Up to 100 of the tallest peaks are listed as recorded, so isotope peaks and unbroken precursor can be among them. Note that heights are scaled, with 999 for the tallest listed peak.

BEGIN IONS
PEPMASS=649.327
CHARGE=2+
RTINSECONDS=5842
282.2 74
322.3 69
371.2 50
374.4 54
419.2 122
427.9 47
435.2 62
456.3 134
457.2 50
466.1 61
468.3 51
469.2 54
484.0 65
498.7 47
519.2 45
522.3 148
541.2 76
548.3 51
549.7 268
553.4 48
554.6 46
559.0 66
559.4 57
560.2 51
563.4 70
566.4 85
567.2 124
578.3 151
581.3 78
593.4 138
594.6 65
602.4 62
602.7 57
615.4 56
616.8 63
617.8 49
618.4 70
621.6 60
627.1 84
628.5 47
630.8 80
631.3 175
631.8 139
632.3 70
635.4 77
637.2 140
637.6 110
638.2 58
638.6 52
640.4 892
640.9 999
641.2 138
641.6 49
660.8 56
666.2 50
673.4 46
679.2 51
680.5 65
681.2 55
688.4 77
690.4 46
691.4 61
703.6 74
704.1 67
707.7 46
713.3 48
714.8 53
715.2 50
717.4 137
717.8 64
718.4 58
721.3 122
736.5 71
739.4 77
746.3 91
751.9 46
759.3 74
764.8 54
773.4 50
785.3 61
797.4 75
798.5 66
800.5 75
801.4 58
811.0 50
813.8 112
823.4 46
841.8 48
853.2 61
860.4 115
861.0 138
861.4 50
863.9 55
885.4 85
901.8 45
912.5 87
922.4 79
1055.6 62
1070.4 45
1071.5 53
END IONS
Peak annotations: 282.2 -> b3-NH3, 322.3 -> y2, 435.2 -> y3, 522.3 -> y4, 541.2 -> b6-NH3, 593.4 -> y5, 594.6 -> y5 isotope, 640.4 -> p-H2O++, 797.4 -> y7, 912.5 -> y8
Interpretation: QVASDGFASLFR
Reliability: 99%
Next best: none close
Calculated monoisotopic mass: 1296.6463 Da; Backbone bonds with an ion: 6 of 11; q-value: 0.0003; Source protein: ADP,ATP carrier protein (AB1Y20_010331, A0AB34K4I5); Position in protein: 588-599; Neutral mass: 1296.639 Da

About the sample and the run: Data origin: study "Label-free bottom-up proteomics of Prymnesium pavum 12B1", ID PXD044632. The sample analysed here came from Prymnesium parvum. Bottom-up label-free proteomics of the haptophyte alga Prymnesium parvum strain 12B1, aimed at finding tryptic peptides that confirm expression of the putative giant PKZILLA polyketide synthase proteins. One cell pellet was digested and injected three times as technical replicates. Sample conditions: strain: 12B1; material: lyophilized cell pellet; extract: tryptic peptides (urea/SDS lysate). The digest was prepared with trypsin. MS instrument: Orbitrap Fusion | fragmentation: CID. Fragment masses are of low resolution, good to about 0.5 m/z.